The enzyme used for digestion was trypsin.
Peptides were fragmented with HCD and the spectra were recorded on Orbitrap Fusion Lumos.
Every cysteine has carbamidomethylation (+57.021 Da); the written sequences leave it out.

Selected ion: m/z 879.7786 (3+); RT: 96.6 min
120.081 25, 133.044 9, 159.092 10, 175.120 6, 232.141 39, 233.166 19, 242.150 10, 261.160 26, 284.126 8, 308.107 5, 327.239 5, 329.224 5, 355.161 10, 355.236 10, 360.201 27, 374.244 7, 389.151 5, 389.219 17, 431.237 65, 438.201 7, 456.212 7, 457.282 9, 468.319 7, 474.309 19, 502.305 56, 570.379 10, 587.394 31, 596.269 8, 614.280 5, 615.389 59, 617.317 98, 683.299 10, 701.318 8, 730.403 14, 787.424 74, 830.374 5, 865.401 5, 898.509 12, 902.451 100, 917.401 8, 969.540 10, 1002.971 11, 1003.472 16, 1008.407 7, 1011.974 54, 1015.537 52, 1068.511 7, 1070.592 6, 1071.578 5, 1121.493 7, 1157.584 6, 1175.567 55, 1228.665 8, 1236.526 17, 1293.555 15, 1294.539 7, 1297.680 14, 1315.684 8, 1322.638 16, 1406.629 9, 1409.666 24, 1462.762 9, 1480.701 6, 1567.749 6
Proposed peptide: LFLGALPGEATSASFCLDGLWAQGR
Match confidence: 0.99
Mods: only the fixed ones | Formula: C119H181N31O35S | Precursor error: +3.1 ppm | Bonds covered: 20 of 24 | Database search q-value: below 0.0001
Annotation: [(175.12, "y1"), (232.14, "y2"), (360.20, "y3"), (431.24, "y4"), (617.32, "y5"), (730.40, "y6"), (787.42, "y7"), (902.45, "y8"), (1015.54, "y9"), (1175.57, "y10"), (1322.64, "y11"), (1409.67, "y12"), (1480.70, "y13"), (1567.75, "y14"), (1011.97, "y19^2"), (1068.51, "y20^2"), (261.16, "b2"), (374.24, "b3"), (502.31, "b5"), (615.39, "b6"), (898.51, "b9"), (969.54, "b10"), (1070.59, "b11"), (1228.67, "b13"), (1315.68, "b14"), (1462.76, "b15"), (1002.97, "y19-H2O^2"), (1297.68, "b14-H2O"), (233.17, "a2"), (474.31, "a5"), (587.39, "a6"), (242.15, "int. LGA"), (284.13, "int. PGE"), (308.11, "int. FC"), (355.16, "int. PGEA"), (355.24, "int. LGAL"), (389.15, "int. CLD"), (389.22, "int. FLGA"), (456.21, "int. PGEAT"), (120.08, "F immonium"), (133.04, "C(cam) immonium"), (159.09, "W immonium"), (1003.47, "y19-H2O^2 M+1")]